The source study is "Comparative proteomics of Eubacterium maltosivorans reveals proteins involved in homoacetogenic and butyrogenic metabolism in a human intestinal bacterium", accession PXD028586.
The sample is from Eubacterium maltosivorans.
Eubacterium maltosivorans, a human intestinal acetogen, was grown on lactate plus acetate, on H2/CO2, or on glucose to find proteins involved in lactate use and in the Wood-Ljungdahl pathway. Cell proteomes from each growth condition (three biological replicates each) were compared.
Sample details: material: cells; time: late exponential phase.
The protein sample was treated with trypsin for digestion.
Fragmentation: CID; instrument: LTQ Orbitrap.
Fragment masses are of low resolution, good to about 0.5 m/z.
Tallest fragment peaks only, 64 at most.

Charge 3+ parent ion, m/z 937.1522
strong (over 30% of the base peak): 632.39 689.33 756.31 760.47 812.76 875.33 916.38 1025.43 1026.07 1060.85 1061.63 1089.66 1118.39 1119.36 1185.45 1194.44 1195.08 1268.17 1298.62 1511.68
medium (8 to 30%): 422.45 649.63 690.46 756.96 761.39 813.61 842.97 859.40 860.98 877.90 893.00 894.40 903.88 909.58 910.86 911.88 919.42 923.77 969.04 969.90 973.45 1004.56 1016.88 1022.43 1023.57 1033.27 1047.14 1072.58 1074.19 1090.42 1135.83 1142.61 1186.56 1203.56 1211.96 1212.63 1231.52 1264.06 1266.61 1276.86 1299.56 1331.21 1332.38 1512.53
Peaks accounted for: 632.39 = y5, 689.33 = y6, 690.46 = y6+i, 756.31 = y13^2 or b13^2, 760.47 = y7, 761.39 = y7+i, 812.76 = y14^2, 859.40 = y8, 894.40 = y15^2, 919.42 = b15^2, 973.45 = y9, 1004.56 = b9-H2O, 1022.43 = b9, 1023.57 = b9+i, 1025.43 = b17^2, 1060.85 = b18^2, 1089.66 = b19^2, 1118.39 = y10-H2O, 1194.44 = b21^2, 1268.17 = b22^2, 1298.62 = b11, 1332.38 = b23^2, 1511.68 = y13, 1512.53 = y13+i
Putative peptide: IKELNPEVVYIPDYYNVAGPIM[+15.9949]QK (secure, 99%)
Molecular formula: C130H201N29O38S
Backbone bonds with an ion: 11 of 23
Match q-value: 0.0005
Protein match: Amino acid-binding protein (CPZ25_019040, A0A4P9CEZ6)
Protein positions: 227-250